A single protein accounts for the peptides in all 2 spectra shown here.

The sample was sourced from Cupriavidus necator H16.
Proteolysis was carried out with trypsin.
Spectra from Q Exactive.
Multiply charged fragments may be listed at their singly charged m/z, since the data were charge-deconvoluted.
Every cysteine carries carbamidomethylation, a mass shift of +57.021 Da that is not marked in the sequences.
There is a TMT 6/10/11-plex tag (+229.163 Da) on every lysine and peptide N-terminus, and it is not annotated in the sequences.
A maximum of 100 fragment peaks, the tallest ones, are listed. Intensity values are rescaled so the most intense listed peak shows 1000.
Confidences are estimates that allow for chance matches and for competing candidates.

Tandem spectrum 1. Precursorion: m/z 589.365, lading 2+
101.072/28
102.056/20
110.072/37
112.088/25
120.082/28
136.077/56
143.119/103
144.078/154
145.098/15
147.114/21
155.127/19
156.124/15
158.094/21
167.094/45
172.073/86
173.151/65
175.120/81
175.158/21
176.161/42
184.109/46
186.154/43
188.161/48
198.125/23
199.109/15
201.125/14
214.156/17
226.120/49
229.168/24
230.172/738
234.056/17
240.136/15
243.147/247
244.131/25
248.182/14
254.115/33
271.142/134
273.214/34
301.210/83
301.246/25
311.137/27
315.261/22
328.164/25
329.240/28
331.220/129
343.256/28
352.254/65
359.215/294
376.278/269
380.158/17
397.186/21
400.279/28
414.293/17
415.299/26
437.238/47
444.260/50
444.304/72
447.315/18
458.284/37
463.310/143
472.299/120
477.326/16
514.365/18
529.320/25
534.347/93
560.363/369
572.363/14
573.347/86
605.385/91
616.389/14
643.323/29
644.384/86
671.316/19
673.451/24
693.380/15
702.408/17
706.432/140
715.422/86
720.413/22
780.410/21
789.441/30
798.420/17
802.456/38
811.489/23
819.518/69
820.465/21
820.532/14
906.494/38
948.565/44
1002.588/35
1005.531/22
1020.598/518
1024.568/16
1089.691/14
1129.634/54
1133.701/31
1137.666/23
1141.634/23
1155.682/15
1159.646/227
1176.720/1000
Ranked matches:
* EITAASK | 0.99
What each peak is: 102.056: E immonium | 226.120: internal-TAA-H2O | 230.172: intact tag | 244.131: internal-TAA | 331.220: a1 | 359.215: b1 | 376.278: y1 | 444.304: a2 | 463.310: y2 | 472.299: b2 | 534.347: y3 | 573.347: b3 | 605.385: y4 | 616.389: a4 | 644.384: b4 | 706.432: y5 | 715.422: b5 | 802.456: b6 | 819.518: y6

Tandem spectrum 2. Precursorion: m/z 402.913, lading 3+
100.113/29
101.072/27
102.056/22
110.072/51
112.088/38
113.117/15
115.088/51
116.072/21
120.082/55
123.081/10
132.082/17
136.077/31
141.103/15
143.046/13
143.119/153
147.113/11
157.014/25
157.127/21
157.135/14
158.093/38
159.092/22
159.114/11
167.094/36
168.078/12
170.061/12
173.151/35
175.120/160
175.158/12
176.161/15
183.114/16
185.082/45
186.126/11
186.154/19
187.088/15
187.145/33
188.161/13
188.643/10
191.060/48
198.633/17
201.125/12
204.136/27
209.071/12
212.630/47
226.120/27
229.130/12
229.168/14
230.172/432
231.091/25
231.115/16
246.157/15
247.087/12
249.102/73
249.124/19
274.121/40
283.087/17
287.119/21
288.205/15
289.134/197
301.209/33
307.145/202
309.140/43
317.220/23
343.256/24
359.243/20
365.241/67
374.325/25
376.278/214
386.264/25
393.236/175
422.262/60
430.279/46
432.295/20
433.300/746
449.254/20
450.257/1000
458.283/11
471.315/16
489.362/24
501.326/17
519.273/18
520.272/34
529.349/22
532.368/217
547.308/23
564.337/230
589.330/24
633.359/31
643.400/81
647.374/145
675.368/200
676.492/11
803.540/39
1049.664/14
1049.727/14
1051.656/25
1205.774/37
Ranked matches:
* YGPQVGK | 0.95
What each peak is: 101.072: Q immonium | 136.077: Y immonium | 188.643: y1++ | 226.120: internal-PQ | 230.172: intact tag | 365.241: a1 | 376.278: y1 | 393.236: b1 | 422.262: a2 | 433.300: y2 | 450.257: b2 | 532.368: y3 | 547.308: b3 | 643.400: y4-NH3 | 647.374: a4 | 675.368: b4

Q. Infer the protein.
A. DUF2059 domain-containing protein (H16_A0790, Q0KDI4).

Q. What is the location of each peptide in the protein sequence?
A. YGPQVGK (166-172), EITAASK (181-187).

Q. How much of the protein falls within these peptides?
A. Covered residues: 14/187 (7%).